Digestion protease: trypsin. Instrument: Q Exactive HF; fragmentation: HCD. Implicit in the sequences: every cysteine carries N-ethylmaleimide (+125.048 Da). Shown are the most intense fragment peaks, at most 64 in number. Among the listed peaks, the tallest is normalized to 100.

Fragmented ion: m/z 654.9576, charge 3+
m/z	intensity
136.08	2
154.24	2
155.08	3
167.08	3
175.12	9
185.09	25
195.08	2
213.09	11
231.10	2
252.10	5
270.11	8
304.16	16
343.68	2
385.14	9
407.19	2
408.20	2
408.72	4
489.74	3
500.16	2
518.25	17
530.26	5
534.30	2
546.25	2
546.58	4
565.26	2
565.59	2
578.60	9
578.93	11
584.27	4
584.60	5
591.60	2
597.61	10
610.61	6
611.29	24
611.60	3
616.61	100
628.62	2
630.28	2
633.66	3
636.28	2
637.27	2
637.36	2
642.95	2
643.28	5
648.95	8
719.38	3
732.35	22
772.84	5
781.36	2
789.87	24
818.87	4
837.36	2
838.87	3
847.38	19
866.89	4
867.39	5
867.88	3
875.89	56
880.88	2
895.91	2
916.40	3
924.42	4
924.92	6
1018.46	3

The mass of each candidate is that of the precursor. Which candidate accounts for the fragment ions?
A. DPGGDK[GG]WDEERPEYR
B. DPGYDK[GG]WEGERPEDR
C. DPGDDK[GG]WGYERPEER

Answer C: DPGDDK[GG]WGYERPEER.

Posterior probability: 0.99
Identified fragments:
- 616.61: y14^3
- 875.89: y13^2
- 185.09: a2
- 789.87: y11^2
- 611.29: y9^2
- 732.35: y10^2
- 847.38: y12^2
- 518.25: y8^2
- 304.16: y2
- 213.09: b2
- 175.12: y1
- 385.14: b4
- 648.95: precursor-H2O^3
- 270.11: b3
- 924.92: y14^2 M+1
- 867.39: y13-H2O^2 M+1
- 530.26: y4
- 584.60: y13^3 M+1
- 252.10: b3-H2O
- 584.27: y13^3
- 866.89: y13-H2O^2
- 924.42: y14^2
- 489.74: y7^2
- 838.87: y12-NH3^2
- 1018.46: y8-NH3
- 155.08: int(PG)
- 565.59: y12^3 M+1
- 136.08: Y immonium
- 195.08: b2-H2O
- 500.16: b5
- 565.26: y12^3
- 781.36: y11-NH3^2
- 408.20: y6^2
- 343.68: y5^2